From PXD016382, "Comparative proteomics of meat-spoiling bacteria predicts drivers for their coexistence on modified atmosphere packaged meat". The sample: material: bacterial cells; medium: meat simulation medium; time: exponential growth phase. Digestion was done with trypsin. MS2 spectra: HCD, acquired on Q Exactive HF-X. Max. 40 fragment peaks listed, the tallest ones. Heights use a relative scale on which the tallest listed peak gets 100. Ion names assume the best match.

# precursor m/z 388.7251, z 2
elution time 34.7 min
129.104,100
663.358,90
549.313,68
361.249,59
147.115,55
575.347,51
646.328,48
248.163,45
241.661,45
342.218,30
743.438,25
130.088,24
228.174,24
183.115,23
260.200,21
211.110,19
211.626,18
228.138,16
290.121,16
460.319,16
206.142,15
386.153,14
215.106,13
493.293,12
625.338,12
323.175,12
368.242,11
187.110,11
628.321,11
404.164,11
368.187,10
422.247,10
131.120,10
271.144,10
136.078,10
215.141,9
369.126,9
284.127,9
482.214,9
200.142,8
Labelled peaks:
129.10: y1-H2O
130.09: y1-NH3
147.12: y1
200.14: a2
211.11: b2-NH3
215.14: internal TI
228.14: b2
260.20: y2
290.12: internal GMT
323.18: y6-H2O^2
361.25: y3
404.16: internal NGMT
549.31: y5
646.33: y6-NH3
663.36: y6
Plausible peptides:
- LNGMTIK: confident, 99%
Chemical formula: C33H61N9O10S; Calculated monoisotopic mass: 775.4262 Da; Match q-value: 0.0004; Protein: DAK2 domain-containing protein (KII88_03830, A0AB35FYT3); Protein's organism: Leuconostoc gelidum; Observed mass: 775.436 Da